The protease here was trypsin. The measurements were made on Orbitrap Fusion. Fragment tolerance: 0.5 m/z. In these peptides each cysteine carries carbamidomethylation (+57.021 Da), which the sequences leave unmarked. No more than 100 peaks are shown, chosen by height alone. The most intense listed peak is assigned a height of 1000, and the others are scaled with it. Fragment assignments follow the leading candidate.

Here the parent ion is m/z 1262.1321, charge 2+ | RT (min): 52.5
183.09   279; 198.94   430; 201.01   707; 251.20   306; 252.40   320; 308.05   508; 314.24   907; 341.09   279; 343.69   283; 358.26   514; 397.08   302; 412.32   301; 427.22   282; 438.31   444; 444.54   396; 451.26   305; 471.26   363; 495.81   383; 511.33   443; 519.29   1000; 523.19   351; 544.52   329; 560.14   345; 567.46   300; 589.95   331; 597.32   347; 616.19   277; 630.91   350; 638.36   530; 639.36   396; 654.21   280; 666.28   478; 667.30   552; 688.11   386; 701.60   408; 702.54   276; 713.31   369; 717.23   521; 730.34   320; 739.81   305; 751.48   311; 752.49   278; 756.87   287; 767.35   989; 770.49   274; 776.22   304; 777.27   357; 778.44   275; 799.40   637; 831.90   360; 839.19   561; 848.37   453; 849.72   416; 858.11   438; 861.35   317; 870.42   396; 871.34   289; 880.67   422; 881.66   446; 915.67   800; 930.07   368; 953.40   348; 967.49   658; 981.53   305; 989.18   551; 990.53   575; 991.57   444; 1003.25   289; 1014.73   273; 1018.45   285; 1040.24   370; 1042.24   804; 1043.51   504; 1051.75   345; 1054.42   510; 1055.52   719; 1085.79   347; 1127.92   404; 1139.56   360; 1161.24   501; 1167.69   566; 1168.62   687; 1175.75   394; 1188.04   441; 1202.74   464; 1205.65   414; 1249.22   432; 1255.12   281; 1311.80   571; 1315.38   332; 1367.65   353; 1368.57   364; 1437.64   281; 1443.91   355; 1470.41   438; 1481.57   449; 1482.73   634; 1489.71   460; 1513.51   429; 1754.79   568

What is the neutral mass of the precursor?
2522.250 Da, where the mass equals 2 times (m/z − 1.00728).

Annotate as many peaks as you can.
519.29 -> y5; 666.28 -> y6 +M[Oxidation]; 767.35 -> y7 +T; 880.67 -> y8 +L; 967.49 -> y9 +S; 1054.42 -> y10 +S; 1167.69 -> y11 +L; 1367.65 -> y13 +AE; 1481.57 -> y14 +N; 1754.79 -> y17 +SDA; 201.01 -> b2 +AE; 314.24 -> b3 +L; 427.22 -> b4 +L; 183.09 -> b2-H2O; 638.36 -> b6-H2O; 751.48 -> b7-H2O; 953.40 -> b9-H2O; 1139.56 -> b11-NH3; 1014.73 -> a10; 1368.57 -> y13+i

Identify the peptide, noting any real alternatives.
AELLQTLSDANAELSSLTM[Oxidation]SLGDK
Conf.: confident, 99%

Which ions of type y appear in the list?
y5, y6, y7, y8, y9, y10, y11, y13, y14 and y17.

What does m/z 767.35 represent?
That peak, m/z 767.35, is y7: the last 7 residues (TMSLGDK), charge 1+.